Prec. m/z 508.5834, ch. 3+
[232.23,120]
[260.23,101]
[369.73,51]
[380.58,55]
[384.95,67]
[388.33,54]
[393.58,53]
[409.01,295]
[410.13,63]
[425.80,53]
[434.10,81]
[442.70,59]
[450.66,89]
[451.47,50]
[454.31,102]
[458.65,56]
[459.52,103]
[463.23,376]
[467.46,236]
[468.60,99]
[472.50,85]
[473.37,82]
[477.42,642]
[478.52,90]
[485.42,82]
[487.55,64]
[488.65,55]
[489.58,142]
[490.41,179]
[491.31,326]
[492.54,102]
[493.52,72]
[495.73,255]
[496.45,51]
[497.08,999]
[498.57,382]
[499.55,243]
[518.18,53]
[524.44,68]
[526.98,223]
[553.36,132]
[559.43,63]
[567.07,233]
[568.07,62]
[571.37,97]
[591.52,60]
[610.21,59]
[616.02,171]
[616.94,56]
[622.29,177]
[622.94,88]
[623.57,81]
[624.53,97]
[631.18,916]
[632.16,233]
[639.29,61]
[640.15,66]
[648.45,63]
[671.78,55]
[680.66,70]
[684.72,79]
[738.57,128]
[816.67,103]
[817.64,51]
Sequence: EVNEVSQNFQTTK, very high
Chemical formula: C64H102N18O25; Monoisotopic mass: 1522.7264 Da; Matched intensity: 16%; Source protein: Protein Niban 1 (NIBAN1, Q9BZQ8); Location: 372-384; Species: Homo sapiens; Order not shown by the fragments: E1-V2, F9-K13
Peak annotations:
[232.23,120] unknown
[260.23,101] unknown
[369.73,51] y6(2+)
[380.58,55] unknown
[384.95,67] unknown
[388.33,54] unknown
[393.58,53] unknown
[409.01,295] unknown
[410.13,63] unknown
[425.80,53] unknown
[434.10,81] y7(2+)
[442.70,59] unknown
[450.66,89] b8(2+)
[451.47,50] unknown
[454.31,102] unknown
[458.65,56] unknown
[459.52,103] unknown
[463.23,376] unknown
[467.46,236] unknown
[468.60,99] unknown
[472.50,85] unknown
[473.37,82] unknown
[477.42,642] y8(2+) or y4
[478.52,90] unknown
[485.42,82] unknown
[487.55,64] unknown
[488.65,55] unknown
[489.58,142] unknown
[490.41,179] unknown
[491.31,326] unknown
[492.54,102] unknown
[493.52,72] unknown
[495.73,255] unknown
[496.45,51] unknown
[497.08,999] unknown
[498.57,382] unknown
[499.55,243] unknown
[518.18,53] unknown
[524.44,68] unknown
[526.98,223] y9(2+)
[553.36,132] unknown
[559.43,63] unknown
[567.07,233] unknown
[568.07,62] unknown
[571.37,97] b5
[591.52,60] y10(2+)
[610.21,59] unknown
[616.02,171] unknown
[616.94,56] unknown
[622.29,177] unknown
[622.94,88] unknown
[623.57,81] unknown
[624.53,97] y5
[631.18,916] unknown
[632.16,233] unknown
[639.29,61] unknown
[640.15,66] unknown
[648.45,63] y11(2+)
[671.78,55] unknown
[680.66,70] unknown
[684.72,79] unknown
[738.57,128] y6
[816.67,103] unknown
[817.64,51] unknown

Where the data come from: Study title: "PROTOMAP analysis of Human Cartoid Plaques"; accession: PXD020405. The sample originates from Homo sapiens. 100 µg protein extract separated on 10% SDS-PAGE; each lane cut into 22 bands, in-gel trypsin digestion; label-free LC-MS/MS on LTQ or LTQ Orbitrap Velos. Enzyme used for proteolysis: trypsin. Fragmentation mode: CID. Expect fragment mass errors of up to 0.5 m/z.